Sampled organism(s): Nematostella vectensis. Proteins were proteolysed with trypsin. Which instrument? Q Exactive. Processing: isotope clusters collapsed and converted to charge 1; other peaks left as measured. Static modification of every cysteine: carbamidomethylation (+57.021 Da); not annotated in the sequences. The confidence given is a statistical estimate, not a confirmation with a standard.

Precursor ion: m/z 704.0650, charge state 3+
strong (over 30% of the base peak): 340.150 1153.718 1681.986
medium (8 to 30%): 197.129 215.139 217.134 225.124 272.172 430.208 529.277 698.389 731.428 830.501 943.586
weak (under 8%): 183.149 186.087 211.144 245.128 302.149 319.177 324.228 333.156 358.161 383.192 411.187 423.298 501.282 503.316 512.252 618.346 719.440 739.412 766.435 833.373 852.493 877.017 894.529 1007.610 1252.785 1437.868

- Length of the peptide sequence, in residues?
  It has 19 residues.

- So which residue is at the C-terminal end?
  K, lysine.

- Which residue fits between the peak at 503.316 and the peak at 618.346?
  Peak-to-peak difference 115.030; matches aspartate (D), residue mass 115.027.

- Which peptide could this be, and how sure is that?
  EIDAPFGQVPLLVIDDKIK, probability 99%

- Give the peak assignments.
  1153.718  y(10)
340.150  b(3)-H2O
1681.986  y(15)
215.139  a(2)
430.208  int. PFGQ
529.277  int. PFGQV
197.129  int. VP
225.124  b(2)-H2O
830.501  y(7)
217.134  int. PF-CO
731.428  y(6)
943.586  y(8)
698.389  precursor-NH3+++
358.161  b(3)
618.346  y(5)
1437.868  y(13)
503.316  y(4)
186.087  int. GQ
411.187  b(4)-H2O
1252.785  y(11)
333.156  int. FGQ
211.144  int. PL
183.149  int. PL-CO
245.128  int. PF
423.298  int. VPLL
877.017  y(16)++
302.149  int. PFG
719.440  y(13)++
324.228  int. PLL

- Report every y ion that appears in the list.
  y4, y5, y6, y7, y8, y10, y11, y13, y15 and y16.

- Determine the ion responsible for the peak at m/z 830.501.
  Identity of m/z 830.501: y(7) - the last 7 residues (VIDDKIK), charge 1+.